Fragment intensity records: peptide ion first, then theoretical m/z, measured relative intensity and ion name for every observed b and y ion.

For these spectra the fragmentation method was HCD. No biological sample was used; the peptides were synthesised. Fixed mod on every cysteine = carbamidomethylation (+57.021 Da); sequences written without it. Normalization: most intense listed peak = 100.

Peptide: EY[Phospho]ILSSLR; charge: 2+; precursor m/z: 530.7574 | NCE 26
175.1190 6 y1;
288.2030 7 y2;
373.0795 13 b2;
375.2350 33 y3;
462.2671 100 y4;
486.1636 10 b3;
575.3511 57 y5;
599.2477 2 b4;
688.4352 27 y6;
931.4648 3 y7

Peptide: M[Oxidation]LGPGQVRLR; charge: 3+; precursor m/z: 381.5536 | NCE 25
175.1190 2 y1;
261.1267 6 b2;
318.1482 2 b3;
364.7299 2 y6^2;
413.2563 24 y7^2;
441.7670 100 y8^2;
498.3091 22 y9^2

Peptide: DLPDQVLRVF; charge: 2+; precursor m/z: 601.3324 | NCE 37
166.0863 12 y1;
229.1183 7 b2;
265.1547 5 y2;
421.2558 26 y3;
487.2769 26 y8^2;
534.3398 52 y4;
633.4083 46 y5;
761.4669 80 y6;
876.4938 100 y7;
937.5101 4 b8;
973.5466 77 y8

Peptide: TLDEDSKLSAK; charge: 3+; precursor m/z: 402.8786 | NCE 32
147.1128 67 y1;
215.1390 36 b2;
218.1499 35 y2;
273.6841 7 y5^2;
305.1819 81 y3;
317.2001 46 y6^2;
330.1660 7 b3;
374.7136 32 y7^2;
418.2660 100 y4;
439.2349 27 y8^2;
459.2086 2 b4;
496.7484 95 y9^2;
546.3610 28 y5;
553.2904 15 y10^2;
633.3930 67 y6;
748.4199 100 y7;
877.4625 22 y8;
992.4895 23 y9

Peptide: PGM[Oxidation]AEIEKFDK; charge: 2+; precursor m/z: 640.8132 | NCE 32
147.1128 100 y1;
155.0815 69 b2;
262.1397 49 y2;
302.1169 65 b3;
373.1540 21 b4;
409.2082 53 y3;
502.1966 31 b5;
510.2469 5 b9^2;
537.3031 41 y4;
563.7761 24 y9^2;
567.7604 21 b10^2;
592.2868 39 y10^2;
615.2807 18 b6;
666.3457 47 y5;
744.3232 14 b7;
779.4298 46 y6;
872.4182 12 b8;
908.4724 38 y7;
979.5095 59 y8;
1019.4866 7 b9;
1126.5449 12 y9;
1134.5135 12 b10;
1183.5664 24 y10

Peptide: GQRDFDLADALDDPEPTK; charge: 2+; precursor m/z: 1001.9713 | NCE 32
147.1128 15 y1;
248.1605 10 y2;
342.1884 3 b3;
345.2133 100 y3;
457.2154 9 b4;
474.2558 4 y4;
545.2516 4 b10^2;
571.3086 87 y5;
686.3356 11 y6;
719.3107 35 b6;
832.3948 5 b7;
903.4319 4 b8;
914.4465 3 y8;
985.4836 10 y9;
1018.4589 44 b9;
1089.4960 8 b10;
1100.5106 3 y10;
1171.5477 2 y11;
1202.5801 6 b11;
1284.6318 7 y12;
1317.6069 27 b12;
1432.6339 97 b13;
1546.7272 3 y14;
1658.7292 20 b15

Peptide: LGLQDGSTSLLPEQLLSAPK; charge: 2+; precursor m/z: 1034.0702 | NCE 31
147.1128 4 y1;
171.1128 7 b2;
244.1656 29 y2;
284.1969 9 b3;
315.2027 9 y3;
402.2347 18 y4;
412.2554 9 b4;
515.3188 12 y5;
527.2824 11 b5;
584.3038 2 b6;
628.4028 8 y6;
671.3359 3 b7;
756.4614 6 y7;
772.3835 1 b8;
859.4156 3 b9;
885.5040 3 y8;
892.4755 1 y17^2;
972.4996 4 b10;
982.5568 100 y9;
1085.5837 5 b11;
1095.6409 34 y10;
1208.7249 13 y11;
1295.7570 19 y12;
1396.8046 16 y13;
1483.8367 7 y14;
1540.8582 12 y15;
1655.8850 12 y16